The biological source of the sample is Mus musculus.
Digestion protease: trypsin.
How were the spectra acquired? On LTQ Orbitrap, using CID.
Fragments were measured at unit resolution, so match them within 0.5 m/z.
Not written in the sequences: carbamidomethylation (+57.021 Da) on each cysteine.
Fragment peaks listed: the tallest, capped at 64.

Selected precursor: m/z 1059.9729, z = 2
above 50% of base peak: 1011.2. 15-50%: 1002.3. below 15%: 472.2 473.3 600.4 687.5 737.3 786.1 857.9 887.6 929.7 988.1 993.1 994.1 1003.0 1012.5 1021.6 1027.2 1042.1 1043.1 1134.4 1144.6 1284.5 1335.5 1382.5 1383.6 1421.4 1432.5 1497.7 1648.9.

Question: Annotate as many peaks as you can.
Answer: y4 = 472.2, y5 +K = 600.4, y8 +TVS = 887.6, y17(2+) = 929.7, b7 = 737.3, b13 = 1432.5, y12-H3PO4 = 1284.5, b11-H3PO4 = 1134.4, precursor-H3PO4(2+) = 1011.2, y4 isotope = 473.3

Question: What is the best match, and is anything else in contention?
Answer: FNGSSEDAS(+79.97)QETVSKPSLR (98%)

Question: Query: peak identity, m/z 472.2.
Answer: It is y4 at m/z 472.2: the last 4 residues (PSLR), charge 1+.

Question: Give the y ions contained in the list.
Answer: y4, y5, y8 and y17.

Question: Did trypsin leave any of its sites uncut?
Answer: No site was missed.